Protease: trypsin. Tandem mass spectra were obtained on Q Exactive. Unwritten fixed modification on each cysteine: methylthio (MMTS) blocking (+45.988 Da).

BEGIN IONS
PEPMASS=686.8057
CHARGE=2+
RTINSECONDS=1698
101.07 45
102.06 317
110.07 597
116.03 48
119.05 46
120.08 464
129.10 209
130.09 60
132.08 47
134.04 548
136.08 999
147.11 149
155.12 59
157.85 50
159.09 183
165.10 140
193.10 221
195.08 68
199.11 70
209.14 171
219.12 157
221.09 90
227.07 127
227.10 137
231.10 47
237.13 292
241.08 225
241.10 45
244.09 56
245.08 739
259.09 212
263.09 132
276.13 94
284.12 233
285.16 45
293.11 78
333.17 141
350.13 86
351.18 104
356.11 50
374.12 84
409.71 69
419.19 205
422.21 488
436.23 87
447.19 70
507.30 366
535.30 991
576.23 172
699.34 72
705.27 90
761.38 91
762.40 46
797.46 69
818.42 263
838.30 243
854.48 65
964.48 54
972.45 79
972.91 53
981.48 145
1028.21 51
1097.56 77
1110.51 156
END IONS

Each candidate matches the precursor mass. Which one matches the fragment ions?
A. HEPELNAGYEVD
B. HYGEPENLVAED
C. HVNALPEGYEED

C (HVNALPEGYEED). Matching the b and y ions to the spectrum gives 1 for A, 3 for B and 11 for C.

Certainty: 99%
Fragment assignments: {"Imm-E": 102.06, "Imm-H": 110.07, "y1-H2O": 116.03, "y1": 134.04, "Imm-Y": 136.08, "int GY-CO": 193.10, "int PE-CO": 199.11, "a2": 209.14, "int GY": 221.09, "int PE": 227.10, "int EE-CO": 231.10, "b2": 237.13, "int EE-H2O": 241.08, "y2-H2O": 245.08, "int EE": 259.09, "y2": 263.09, "int PEG": 284.12, "int VNA": 285.16, "int YE": 293.11, "b3-H2O": 333.17, "int EGY": 350.13, "b3": 351.18, "y3-H2O": 374.12, "b8^2": 409.71, "b4": 422.21, "int PEGY": 447.19, "a5": 507.30, "b5": 535.30, "int PEGYE": 576.23, "int PEGYEE": 705.27, "b8": 818.42, "y7": 838.30, "b9": 981.48, "b10": 1110.51}